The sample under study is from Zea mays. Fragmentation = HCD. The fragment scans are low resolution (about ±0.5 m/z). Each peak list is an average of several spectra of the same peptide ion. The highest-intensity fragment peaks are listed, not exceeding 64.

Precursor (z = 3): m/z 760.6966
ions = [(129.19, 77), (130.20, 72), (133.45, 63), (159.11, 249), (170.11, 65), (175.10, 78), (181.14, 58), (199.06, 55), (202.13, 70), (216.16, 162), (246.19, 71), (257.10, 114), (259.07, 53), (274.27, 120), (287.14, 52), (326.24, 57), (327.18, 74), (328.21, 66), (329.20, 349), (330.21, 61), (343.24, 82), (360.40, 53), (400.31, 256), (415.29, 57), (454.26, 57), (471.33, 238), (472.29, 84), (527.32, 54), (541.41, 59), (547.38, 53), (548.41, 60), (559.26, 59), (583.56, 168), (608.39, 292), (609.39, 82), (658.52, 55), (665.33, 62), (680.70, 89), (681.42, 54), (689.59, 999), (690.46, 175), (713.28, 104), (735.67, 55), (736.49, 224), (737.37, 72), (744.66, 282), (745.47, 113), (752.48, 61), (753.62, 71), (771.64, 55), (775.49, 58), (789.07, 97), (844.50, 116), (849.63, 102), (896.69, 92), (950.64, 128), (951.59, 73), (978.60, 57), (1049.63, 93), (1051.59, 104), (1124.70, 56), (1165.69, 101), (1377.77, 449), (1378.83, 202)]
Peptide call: WSSQSQAQPDNTTLQHAAPGR
P(correct): 99%
Other candidates: none found
Elemental formula: C95H146N32O34
Calculated mass: 2279.0679 Da
Intensity explained: 64%
Cleavages seen: 14 of 20
Stretches of unproven order: W1-S2, S3-Q6, P9-D10, P19-G20
Peak annotations:
ion	m/z
imm. W	159.11
y1	175.10
a2	246.19
b2	274.27
y3	329.20
b3-H2O	343.24
y4	400.31
y5	471.33
b5-NH3	559.26
y11++	583.56
y6	608.39
y6 isotope	609.39
y13++	689.59
y7	736.49
y7 isotope	737.37
y14-H2O++	744.66
y14++	753.62
b7	775.49
y15++	789.07
y8	849.63
y17++ or b16-H2O++	896.69
y9	950.64
y10	1051.59
y11	1165.69
y13	1377.77
y13 isotope	1378.83